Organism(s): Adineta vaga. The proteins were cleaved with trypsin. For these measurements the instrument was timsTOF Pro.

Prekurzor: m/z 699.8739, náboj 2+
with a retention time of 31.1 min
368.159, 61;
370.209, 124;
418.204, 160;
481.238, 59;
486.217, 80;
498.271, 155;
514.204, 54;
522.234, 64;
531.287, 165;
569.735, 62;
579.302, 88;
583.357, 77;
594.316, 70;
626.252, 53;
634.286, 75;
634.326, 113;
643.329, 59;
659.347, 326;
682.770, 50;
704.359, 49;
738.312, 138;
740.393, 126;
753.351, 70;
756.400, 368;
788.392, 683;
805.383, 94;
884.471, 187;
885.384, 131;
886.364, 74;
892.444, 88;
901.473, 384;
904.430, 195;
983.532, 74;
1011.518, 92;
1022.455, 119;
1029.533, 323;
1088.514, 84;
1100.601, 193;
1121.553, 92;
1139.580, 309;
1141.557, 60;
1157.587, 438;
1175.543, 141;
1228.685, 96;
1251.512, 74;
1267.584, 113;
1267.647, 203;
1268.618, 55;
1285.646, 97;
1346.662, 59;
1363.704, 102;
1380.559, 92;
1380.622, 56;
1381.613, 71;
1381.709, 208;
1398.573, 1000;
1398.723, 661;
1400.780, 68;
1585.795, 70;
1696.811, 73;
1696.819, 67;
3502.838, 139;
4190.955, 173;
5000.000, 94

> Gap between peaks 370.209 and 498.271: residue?
The separation is 128.062, consistent with glutamine (Q) at residue mass 128.059.

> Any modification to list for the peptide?
No, there is none to report.

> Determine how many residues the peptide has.
Residue count: 11.

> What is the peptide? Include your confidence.
LQQQIEQLQDR
Assignment confidence: high, 99%
Could also be: none

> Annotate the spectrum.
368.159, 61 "?";
370.209, 124 "b3";
418.204, 160 "y3";
481.238, 59 "b4-NH3";
486.217, 80 "?";
498.271, 155 "b4";
514.204, 54 "?";
522.234, 64 "?";
531.287, 165 "y4";
569.735, 62 "?";
579.302, 88 "y9++";
583.357, 77 "?";
594.316, 70 "?";
626.252, 53 "?";
634.286, 75 "?";
634.326, 113 "y10-H2O++";
643.329, 59 "y10++";
659.347, 326 "y5";
682.770, 50 "?";
704.359, 49 "?";
738.312, 138 "?";
740.393, 126 "b6";
753.351, 70 "?";
756.400, 368 "?";
788.392, 683 "y6";
805.383, 94 "?";
884.471, 187 "?";
885.384, 131 "?";
886.364, 74 "?";
892.444, 88 "?";
901.473, 384 "y7";
904.430, 195 "?";
983.532, 74 "?";
1011.518, 92 "y8-H2O";
1022.455, 119 "?";
1029.533, 323 "y8";
1088.514, 84 "?";
1100.601, 193 "?";
1121.553, 92 "?";
1139.580, 309 "y9-H2O";
1141.557, 60 "?";
1157.587, 438 "y9";
1175.543, 141 "?";
1228.685, 96 "?";
1251.512, 74 "?";
1267.584, 113 "?";
1267.647, 203 "y10-H2O";
1268.618, 55 "y10-NH3";
1285.646, 97 "y10";
1346.662, 59 "?";
1363.704, 102 "?";
1380.559, 92 "?";
1380.622, 56 "?";
1381.613, 71 "?";
1381.709, 208 "?";
1398.573, 1000 "?";
1398.723, 661 "?";
1400.780, 68 "?";
1585.795, 70 "?";
1696.811, 73 "?";
1696.819, 67 "?";
3502.838, 139 "?";
4190.955, 173 "?";
5000.000, 94 "?"
Probably mixed in: FNDHFSEDMTR (2+, m/z 699.79): b4 514.204, y4 522.234, y6 738.312, y10 1251.512